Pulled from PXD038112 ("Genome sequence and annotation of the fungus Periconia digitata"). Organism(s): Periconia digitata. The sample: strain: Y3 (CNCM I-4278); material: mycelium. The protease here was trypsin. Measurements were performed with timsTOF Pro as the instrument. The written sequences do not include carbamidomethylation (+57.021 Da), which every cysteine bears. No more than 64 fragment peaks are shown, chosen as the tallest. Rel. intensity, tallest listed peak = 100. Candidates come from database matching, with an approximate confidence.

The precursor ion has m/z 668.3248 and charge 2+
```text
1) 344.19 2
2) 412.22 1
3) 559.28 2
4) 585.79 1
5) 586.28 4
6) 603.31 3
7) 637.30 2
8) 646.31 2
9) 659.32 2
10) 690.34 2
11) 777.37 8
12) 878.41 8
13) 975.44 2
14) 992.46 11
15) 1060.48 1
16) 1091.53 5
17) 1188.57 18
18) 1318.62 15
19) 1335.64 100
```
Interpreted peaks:
344.19	b3
559.28	b5
585.79	y11-18^2
586.28	y5-17
603.31	y5
646.31	b6
659.32	prec-18^2
690.34	y6
777.37	y7
878.41	y8
975.44	y9-17
992.46	y9
1060.48	b10
1091.53	y10
1188.57	y11
1335.64	prec
Best candidate: FPVNTSSPTETR, 99%
Precursor error: -8.7 ppm
Explained intensity: 90%
Protein: Rho-GTPase-activating protein 8 (PDIGIT_LOCUS14780, A0A9W4USM2)
Position in protein: 738-749
Stretches of unproven order: P8-E10, T11-R12